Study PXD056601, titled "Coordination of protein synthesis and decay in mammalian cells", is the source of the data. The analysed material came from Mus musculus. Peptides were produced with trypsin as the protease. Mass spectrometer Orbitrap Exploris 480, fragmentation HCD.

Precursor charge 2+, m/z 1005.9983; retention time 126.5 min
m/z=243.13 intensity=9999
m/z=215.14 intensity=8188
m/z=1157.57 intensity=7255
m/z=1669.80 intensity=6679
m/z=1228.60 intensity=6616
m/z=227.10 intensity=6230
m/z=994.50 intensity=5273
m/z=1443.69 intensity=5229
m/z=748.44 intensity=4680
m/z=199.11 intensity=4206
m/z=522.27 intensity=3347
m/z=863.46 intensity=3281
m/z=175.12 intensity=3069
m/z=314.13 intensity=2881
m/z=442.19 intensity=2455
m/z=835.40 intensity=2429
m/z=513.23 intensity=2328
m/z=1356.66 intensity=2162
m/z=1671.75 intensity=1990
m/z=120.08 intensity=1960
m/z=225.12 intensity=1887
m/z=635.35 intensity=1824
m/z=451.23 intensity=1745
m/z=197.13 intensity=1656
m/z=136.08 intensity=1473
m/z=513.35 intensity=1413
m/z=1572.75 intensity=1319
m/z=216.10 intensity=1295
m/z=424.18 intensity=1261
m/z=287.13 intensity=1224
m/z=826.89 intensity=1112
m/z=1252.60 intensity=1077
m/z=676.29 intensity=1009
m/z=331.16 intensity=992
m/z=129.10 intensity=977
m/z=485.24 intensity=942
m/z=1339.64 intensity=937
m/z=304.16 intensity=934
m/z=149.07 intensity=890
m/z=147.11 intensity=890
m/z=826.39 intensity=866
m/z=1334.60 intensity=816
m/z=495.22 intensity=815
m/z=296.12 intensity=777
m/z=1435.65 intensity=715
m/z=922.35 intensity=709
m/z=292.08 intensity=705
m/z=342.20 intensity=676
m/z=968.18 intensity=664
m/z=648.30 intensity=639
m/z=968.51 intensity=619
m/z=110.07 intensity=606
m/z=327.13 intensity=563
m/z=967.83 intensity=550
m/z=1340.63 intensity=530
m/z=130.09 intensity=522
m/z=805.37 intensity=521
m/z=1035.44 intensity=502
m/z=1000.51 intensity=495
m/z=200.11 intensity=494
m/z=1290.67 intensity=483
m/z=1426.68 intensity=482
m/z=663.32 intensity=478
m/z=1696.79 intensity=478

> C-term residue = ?
Arginine, R.

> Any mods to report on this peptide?
Negative.

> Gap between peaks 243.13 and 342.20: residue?
Gap: 99.07 | Match: valine (V) | Residue mass: 99.07

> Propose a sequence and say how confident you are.
ELVPESQAYMDLLAFER, 99%

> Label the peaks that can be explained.
y1 at 175.12; y2 at 304.16; y3 at 451.23; y4 at 522.27; y5 at 635.35; y6 at 748.44; y7 at 863.46; y8 at 994.50; y9 at 1157.57; y10 at 1228.60; y11 at 1356.66; y12 at 1443.69; y14 at 1669.80; y14 2+ at 835.40; b2 at 243.13; b3 at 342.20; y2-NH3 at 287.13; y11-NH3 at 1339.64; y12-NH3 at 1426.68; y14-H2O 2+ at 826.39; y14-NH3 2+ at 826.89; b2-H2O at 225.12; a2 at 215.14; internal-VP at 197.13; internal-PE-CO at 199.11; internal-SQ at 216.10; internal-PE at 227.10; internal-PES-H2O at 296.12; internal-PES at 314.13; internal-PESQ at 442.19; internal-PESQA at 513.23; internal-PESQAY at 676.29; imm(F) at 120.08; imm(Y) at 136.08